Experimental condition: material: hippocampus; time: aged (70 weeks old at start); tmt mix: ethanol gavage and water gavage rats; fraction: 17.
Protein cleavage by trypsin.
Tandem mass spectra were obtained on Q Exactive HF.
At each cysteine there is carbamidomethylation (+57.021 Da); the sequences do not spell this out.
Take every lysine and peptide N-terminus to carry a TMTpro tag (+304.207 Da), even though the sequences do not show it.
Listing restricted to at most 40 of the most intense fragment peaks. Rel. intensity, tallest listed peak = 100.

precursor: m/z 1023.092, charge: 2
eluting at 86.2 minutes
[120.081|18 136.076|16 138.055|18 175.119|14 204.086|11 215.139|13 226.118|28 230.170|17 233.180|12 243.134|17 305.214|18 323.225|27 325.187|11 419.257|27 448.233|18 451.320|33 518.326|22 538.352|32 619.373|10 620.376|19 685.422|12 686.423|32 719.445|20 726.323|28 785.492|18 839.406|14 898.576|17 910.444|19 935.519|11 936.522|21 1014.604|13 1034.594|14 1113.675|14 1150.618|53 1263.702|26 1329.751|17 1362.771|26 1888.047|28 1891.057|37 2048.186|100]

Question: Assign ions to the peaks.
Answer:
451.320: y1+
538.352: y2+
685.422: y3+
419.257: b1+
518.326: b2+
619.373: b3+
120.081: imm F
305.214: whole tag

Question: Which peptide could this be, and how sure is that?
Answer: NVTVTDVDIVFSK
How sure: firm, 99%
Could also be: -